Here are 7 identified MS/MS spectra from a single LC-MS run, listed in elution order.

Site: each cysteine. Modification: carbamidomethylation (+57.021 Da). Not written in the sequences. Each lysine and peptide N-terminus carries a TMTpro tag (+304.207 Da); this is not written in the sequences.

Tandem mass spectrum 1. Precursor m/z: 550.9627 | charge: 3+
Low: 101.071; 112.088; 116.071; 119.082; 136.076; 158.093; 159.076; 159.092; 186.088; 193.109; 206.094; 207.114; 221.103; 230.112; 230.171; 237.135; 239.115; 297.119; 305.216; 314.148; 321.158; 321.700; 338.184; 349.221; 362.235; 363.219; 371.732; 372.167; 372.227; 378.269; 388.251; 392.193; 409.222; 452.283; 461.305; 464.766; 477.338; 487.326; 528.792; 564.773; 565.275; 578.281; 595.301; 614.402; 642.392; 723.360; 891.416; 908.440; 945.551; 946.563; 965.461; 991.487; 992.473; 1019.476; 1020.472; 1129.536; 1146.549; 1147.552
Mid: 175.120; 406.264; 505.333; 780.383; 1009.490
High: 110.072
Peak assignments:
y1: 175.120
y2: 338.184
y3: 409.222
y4: 595.301
y5: 723.360
y6: 780.383
y7: 908.440
y8: 1009.490
y9: 1146.549
b1: 406.264
b2: 505.333
b3: 642.392
b3^2+: 321.700
b4^2+: 372.227
b6^2+: 464.766
b7^2+: 528.792
y1-NH3: 158.093
y2-NH3: 321.158
y3-NH3: 392.193
y4-NH3: 578.281
y7-NH3: 891.416
y8-H2O: 991.487
y9-H2O^2+: 564.773
b2-H2O: 487.326
b4-H2O^2+: 363.219
a1: 378.269
a2: 477.338
a3: 614.402
internal QG: 186.088
internal HT-H2O: 221.103
internal TQ: 230.112
internal VH: 237.135
internal HT: 239.115
internal QGQ: 314.148
internal GQW: 372.167
Q immonium: 101.071
H immonium: 110.072
R-NH3 immonium: 112.088
Y immonium: 136.076
W immonium: 159.092
tag ion: 305.216
y9-H2O^2+ iso1: 565.275
y9 iso1: 1147.552
Candidates, best first:
1. TVHTQGQWAYR, probability 0.99
Chemical formula: C68[13C]7H112N20[15N]2O20
Monoisotopic mass: 1649.8599 Da
Precursor error: +3.9 ppm
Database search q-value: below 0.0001
Observed mass: 1649.866 Da

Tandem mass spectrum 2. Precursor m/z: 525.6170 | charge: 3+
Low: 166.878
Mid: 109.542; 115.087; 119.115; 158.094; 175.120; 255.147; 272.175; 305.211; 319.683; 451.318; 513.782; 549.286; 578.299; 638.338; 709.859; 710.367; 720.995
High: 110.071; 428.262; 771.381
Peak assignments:
y1: 175.120
y2: 272.175
y4: 428.262
y7: 771.381
y9^2+: 513.782
y10^2+: 578.299
b2: 549.286
y1-NH3: 158.094
y2-NH3: 255.147
Candidates, best first:
1. DEVRPMDGVPR, probability 0.99
Chemical formula: C60[13C]7H112N18[15N]2O21S
Monoisotopic mass: 1573.8207 Da
Precursor error: +5.4 ppm
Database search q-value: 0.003
Observed mass: 1573.829 Da

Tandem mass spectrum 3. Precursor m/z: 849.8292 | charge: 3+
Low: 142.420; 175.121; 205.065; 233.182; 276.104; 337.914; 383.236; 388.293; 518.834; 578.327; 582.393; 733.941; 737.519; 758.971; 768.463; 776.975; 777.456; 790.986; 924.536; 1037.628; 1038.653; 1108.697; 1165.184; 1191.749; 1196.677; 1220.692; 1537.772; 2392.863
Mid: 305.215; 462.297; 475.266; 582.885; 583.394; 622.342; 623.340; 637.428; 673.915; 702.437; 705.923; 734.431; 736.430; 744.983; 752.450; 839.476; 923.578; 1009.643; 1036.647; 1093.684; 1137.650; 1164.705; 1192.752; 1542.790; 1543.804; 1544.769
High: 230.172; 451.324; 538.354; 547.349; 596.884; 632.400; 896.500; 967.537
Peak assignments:
y1: 451.324
y2: 538.354
y3: 637.428
y4: 752.450
y5: 839.476
y6: 896.500
y7: 967.537
y9: 1137.650
b1: 737.519
b3: 923.578
b3^2+: 462.297
b4: 1036.647
b4^2+: 518.834
b5: 1093.684
b5^2+: 547.349
b6: 1192.752
b6^2+: 596.884
b7^2+: 632.400
b8^2+: 705.923
b9^2+: 734.431
y7-H2O^2+: 475.266
y10-CH4SO: 1220.692
internal M(ox)G: 205.065
internal AM(ox)G: 276.104
tag ion: 305.215
Candidates, best first:
1. KADIGVAM(ox)GIAGSDVSK, probability 0.99
Chemical formula: C92[13C]21H194N22[15N]6O34S
Monoisotopic mass: 2546.4560 Da
Precursor error: +3.8 ppm
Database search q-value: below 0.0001
Observed mass: 2546.466 Da

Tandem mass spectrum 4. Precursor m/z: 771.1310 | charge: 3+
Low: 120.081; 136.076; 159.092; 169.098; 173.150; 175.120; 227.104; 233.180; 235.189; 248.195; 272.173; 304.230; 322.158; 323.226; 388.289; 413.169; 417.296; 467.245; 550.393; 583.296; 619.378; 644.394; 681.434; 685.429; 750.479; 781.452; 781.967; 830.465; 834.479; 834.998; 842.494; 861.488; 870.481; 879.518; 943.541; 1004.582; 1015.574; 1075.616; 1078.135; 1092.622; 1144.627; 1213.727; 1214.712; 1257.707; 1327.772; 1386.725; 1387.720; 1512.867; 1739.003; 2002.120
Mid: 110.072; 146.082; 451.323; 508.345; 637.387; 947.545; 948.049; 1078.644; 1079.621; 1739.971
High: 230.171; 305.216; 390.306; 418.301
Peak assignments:
y1: 451.323
y2: 508.345
y3: 637.387
y4: 750.479
y5: 879.518
y10^2+: 834.479
y12^2+: 947.545
b1: 418.301
b3: 644.394
b5: 830.465
b6: 943.541
b9^2+: 781.452
y3-H2O: 619.378
y5-H2O: 861.488
a1: 390.306
internal PEGE: 413.169
tag ion: 305.216
y12^2+ iso1: 948.049
Candidates, best first:
1. LPEGELGKEIEGK, probability 0.99
Chemical formula: C85[13C]21H178N18[15N]6O31
Monoisotopic mass: 2310.3616 Da
Precursor error: +4.1 ppm
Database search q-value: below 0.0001
Observed mass: 2310.371 Da

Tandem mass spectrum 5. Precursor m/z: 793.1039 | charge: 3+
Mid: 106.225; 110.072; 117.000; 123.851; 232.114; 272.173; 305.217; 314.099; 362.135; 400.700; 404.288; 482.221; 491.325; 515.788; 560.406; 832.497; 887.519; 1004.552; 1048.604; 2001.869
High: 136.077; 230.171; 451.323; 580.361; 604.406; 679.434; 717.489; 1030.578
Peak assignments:
y1: 451.323
y2: 580.361
y3: 679.434
b1: 404.288
b2: 491.325
b3: 604.406
b4: 717.489
b5: 832.497
b7: 1048.604
b7-H2O: 1030.578
Y immonium: 136.077
tag ion: 305.217
Candidates, best first:
1. VSLLDDTVYECVVEK, probability 0.99
Chemical formula: C93[13C]14H175N19[15N]4O34S
Monoisotopic mass: 2376.2744 Da
Precursor error: +6.5 ppm
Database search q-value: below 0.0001
Observed mass: 2376.290 Da

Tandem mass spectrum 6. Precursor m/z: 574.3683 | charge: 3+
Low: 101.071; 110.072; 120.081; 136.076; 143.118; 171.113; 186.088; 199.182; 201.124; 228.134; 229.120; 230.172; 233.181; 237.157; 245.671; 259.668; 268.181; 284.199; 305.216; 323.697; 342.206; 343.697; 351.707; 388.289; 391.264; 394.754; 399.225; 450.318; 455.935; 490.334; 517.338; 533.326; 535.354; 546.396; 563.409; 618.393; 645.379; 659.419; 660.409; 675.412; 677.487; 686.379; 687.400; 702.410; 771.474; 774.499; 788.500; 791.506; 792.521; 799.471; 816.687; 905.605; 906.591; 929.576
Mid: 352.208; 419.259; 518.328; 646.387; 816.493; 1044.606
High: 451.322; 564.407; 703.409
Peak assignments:
y1: 451.322
y2: 564.407
y3: 677.487
y4: 792.521
y5: 905.605
b1: 419.259
b2: 518.328
b3: 646.387
b4: 703.409
b5: 816.493
b6: 929.576
b7: 1044.606
y2-H2O: 546.396
b4-NH3: 686.379
b5-NH3: 799.471
a1: 391.264
a2: 490.334
a3: 618.393
a4: 675.412
a5: 788.500
internal GI-CO: 143.118
internal GI: 171.113
internal QG: 186.088
internal ID-CO: 201.124
internal VQ: 228.134
internal ID: 229.120
internal GII: 284.199
internal IID: 342.206
internal GIID: 399.225
Q immonium: 101.071
tag ion: 305.216
Candidates, best first:
1. NVQGIIDILK, probability 0.99
Chemical formula: C66[13C]14H139N15[15N]4O21
Monoisotopic mass: 1720.0744 Da
Precursor error: +5.0 ppm
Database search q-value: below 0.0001
Observed mass: 1720.083 Da

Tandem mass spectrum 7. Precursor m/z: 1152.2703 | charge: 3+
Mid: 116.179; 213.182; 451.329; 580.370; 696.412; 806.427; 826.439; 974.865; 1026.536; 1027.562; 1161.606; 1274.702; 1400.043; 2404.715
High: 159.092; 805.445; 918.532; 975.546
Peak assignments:
y1: 451.329
y2: 580.370
y4: 826.439
y6: 1026.536
b5: 805.445
b6: 918.532
b7: 975.546
b8: 1161.606
b9: 1274.702
W immonium: 159.092
Candidates, best first:
1. SVQGELGWIASPLEGGWEEVSIMDEK, probability 0.90
Chemical formula: C142[13C]14H242N32[15N]4O49S
Monoisotopic mass: 3453.7623 Da
Precursor error: +7.7 ppm
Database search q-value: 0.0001
Observed mass: 3453.789 Da

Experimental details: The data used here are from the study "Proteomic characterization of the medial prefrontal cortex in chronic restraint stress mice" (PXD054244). Sample: Mus musculus. The sample: material: medial prefrontal cortex. enzyme=trypsin. The peptides were measured on Orbitrap Fusion Lumos.